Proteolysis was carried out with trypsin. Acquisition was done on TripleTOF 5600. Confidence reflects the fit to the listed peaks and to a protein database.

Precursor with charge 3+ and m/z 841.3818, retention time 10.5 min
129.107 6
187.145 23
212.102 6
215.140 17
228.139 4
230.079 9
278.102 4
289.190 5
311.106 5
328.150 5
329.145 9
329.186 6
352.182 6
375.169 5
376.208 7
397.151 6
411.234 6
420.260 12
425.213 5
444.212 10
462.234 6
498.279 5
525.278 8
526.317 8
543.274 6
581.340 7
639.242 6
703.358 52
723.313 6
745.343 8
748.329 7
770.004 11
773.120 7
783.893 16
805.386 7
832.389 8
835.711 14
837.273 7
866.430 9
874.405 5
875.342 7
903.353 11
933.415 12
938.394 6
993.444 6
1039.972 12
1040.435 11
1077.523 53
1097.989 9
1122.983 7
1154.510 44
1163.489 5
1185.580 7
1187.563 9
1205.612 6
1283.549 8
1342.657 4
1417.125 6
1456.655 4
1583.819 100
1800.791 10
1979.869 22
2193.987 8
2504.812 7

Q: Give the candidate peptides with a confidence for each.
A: TLNDVNM(+15.99)NDFHQPNYPETSAAK (0.99)

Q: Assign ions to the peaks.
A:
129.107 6 ?
187.145 23 a2
212.102 6 ?
215.140 17 b2
228.139 4 ?
230.079 9 ND internal
278.102 4 ?
289.190 5 y3
311.106 5 ?
328.150 5 PET internal
329.145 9 NDV internal
329.186 6 b3
352.182 6 y7 2+
375.169 5 PNY internal
376.208 7 ?
397.151 6 ?
411.234 6 ?
420.260 12 ?
425.213 5 y8-NH3 2+
444.212 10 b4
462.234 6 ?
498.279 5 ?
525.278 8 b5-H2O
526.317 8 ?
543.274 6 b5
581.340 7 ?
639.242 6 ?
703.358 52 y7
723.313 6 b12 2+
745.343 8 ?
748.329 7 ?
770.004 11 y20 3+
773.120 7 ?
783.893 16 ?
805.386 7 ?
832.389 8 ?
835.711 14 precursor-NH3 3+
837.273 7 ?
866.430 9 y8
874.405 5 ?
875.342 7 ?
903.353 11 ?
933.415 12 y16 2+
938.394 6 ?
993.444 6 ?
1039.972 12 y18 2+
1040.435 11 ?
1077.523 53 y10
1097.989 9 ?
1122.983 7 ?
1154.510 44 y20 2+
1163.489 5 b10-NH3
1185.580 7 ?
1187.563 9 y11-H2O
1205.612 6 ?
1283.549 8 ?
1342.657 4 y12
1417.125 6 ?
1456.655 4 ?
1583.819 100 ?
1800.791 10 ?
1979.869 22 y17
2193.987 8 y19
2504.812 7 ?